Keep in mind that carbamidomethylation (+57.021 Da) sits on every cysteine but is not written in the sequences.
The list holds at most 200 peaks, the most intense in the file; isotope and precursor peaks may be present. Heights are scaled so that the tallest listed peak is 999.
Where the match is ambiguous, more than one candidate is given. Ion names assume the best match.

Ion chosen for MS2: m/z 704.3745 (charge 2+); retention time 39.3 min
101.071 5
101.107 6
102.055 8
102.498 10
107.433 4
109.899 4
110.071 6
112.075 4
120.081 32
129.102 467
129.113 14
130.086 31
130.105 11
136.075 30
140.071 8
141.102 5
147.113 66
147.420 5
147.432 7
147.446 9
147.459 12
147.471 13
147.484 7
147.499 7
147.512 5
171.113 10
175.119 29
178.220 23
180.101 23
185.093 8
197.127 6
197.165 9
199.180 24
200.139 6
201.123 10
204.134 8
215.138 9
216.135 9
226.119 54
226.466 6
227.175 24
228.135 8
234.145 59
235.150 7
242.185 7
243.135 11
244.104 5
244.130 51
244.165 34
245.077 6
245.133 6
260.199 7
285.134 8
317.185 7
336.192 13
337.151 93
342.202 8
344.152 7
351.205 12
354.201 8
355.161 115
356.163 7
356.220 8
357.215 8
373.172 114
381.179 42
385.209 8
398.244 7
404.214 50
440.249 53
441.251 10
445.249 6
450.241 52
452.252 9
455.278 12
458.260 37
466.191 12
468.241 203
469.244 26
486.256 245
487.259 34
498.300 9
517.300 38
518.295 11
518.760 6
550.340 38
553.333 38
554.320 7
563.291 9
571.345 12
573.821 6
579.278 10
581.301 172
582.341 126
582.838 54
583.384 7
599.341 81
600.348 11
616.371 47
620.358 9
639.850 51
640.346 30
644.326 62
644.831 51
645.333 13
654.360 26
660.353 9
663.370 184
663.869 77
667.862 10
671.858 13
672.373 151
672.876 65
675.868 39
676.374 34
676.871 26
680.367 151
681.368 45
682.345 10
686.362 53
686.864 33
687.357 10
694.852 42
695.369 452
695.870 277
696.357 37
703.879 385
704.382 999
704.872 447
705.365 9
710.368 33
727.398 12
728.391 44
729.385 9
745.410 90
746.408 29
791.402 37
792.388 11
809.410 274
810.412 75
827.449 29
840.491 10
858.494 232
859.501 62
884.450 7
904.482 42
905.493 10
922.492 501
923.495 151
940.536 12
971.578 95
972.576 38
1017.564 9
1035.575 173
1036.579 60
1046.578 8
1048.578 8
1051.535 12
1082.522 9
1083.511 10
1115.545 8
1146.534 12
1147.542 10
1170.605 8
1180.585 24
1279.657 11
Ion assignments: 147.113: y1 +K, 234.145: y2 +S, 381.179: y3 +M[Oxidation], 581.301: y5 +LS, 680.367: y6 +V, 809.410: y7 +E, 922.492: y8 +L, 1035.575: y9 +I, 518.295: y9(2+), 582.341: y10(2+) +K, 639.850: y11(2+) +D, 245.077: b2 +ED, 373.172: b3 +K, 486.256: b4 +I, 599.341: b5 +L, 728.391: b6 +E, 827.449: b7 +V, 940.536: b8 +L, 129.102: y1-H2O, 130.086: y1-NH3, 216.135: y2-H2O, 317.185: y3-CH4SO, 404.214: y4-CH4SO, 517.300: y5-CH4SO, 563.291: y5-H2O, 616.371: y6-CH4SO, 745.410: y7-CH4SO, 791.402: y7-H2O, 792.388: y7-NH3, 858.494: y8-CH4SO, 904.482: y8-H2O, 971.578: y9-CH4SO, 1017.564: y9-H2O, 550.340: y10-CH4SO(2+), 573.821: y10-NH3(2+), 355.161: b3-H2O, 468.241: b4-H2O, 710.368: b6-H2O, 102.055: a1, 458.260: a4, 571.345: a5, 672.373: parent-CH4SO(2+), 695.369: parent-H2O(2+), 704.382: parent(2+), 199.180: internal IL-CO, 201.123: internal LS, 215.138: internal LE-CO, 227.175: internal IL, 242.185: internal KI, 243.135: internal LE, 244.130: internal DK, 342.202: internal LEV, 356.220: internal ILE, 357.215: internal DKI, 101.107: K immonium, 130.105: y1-H2O+i, 235.150: y2+i, 245.133: internal DK+i, 356.163: b3-H2O+i, 469.244: b4-H2O+i, 487.259: b4+i, 582.838: y10(2+)+i, 600.348: b5+i, 640.346: y11(2+)+i, 672.876: parent-CH4SO(2+)+i, 681.368: y6+i, 695.870: parent-H2O(2+)+i, 704.872: parent(2+)+i, 705.365: parent(2+)+2i, 729.385: b6+i, 746.408: y7-CH4SO+i, 810.412: y7+i, 859.501: y8-CH4SO+i, 905.493: y8-H2O+i, 923.495: y8+i, 972.576: y9-CH4SO+i, 1036.579: y9+i
Top candidate: EDKILEVLSM[Oxidation]SK (99%)
PTMs: oxidation on M10 | Precursor mass error: +1.3 ppm | Explained intensity: 77% | Backbone bonds with an ion: 11 of 11 | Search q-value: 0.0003 | Measured neutral mass: 1406.734 Da | Termini: one end was not made by the enzyme | Order taken from the database: none

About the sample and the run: Conditions of this sample: run type: standard; material: synthetic tryptic peptide pool. Run on Orbitrap Fusion ETD, fragmented with HCD. Material: synthetic peptides.